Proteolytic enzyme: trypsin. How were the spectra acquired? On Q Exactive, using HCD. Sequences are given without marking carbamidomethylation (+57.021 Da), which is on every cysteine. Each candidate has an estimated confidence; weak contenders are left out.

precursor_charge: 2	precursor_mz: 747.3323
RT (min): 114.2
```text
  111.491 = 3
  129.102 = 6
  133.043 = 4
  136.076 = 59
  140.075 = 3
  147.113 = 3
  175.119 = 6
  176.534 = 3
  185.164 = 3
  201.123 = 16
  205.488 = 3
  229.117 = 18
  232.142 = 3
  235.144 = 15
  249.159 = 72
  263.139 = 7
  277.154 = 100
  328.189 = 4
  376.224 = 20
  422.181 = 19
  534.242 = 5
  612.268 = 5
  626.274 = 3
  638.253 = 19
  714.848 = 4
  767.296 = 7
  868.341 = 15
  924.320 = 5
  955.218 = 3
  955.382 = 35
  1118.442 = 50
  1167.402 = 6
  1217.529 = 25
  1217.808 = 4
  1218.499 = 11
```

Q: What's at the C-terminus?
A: It is arginine (R).

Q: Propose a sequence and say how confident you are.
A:
1. LYVYSTETDSCR - high, 99%

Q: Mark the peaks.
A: y1 +R 175.119, y3 +SC 422.181, y5 +TD 638.253, y6 +E 767.296, y7 +T 868.341, y8 +S 955.382, y9 +Y 1118.442, y10 +V 1217.529, b2 +LY 277.154, b3 +V 376.224, a2 249.159, int(YV-CO) 235.144, int(YV) 263.139, immonium C(cam) 133.043, immonium Y 136.076

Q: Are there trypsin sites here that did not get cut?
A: There are none.

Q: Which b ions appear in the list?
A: b2 and b3.

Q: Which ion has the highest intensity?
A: The peak at m/z 277.154 is assigned to b2, which represents the first 2 residues (LY), charge 1+.

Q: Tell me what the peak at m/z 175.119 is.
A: At m/z 175.119 the ion is y1, which denotes the last residue (R), charge 1+.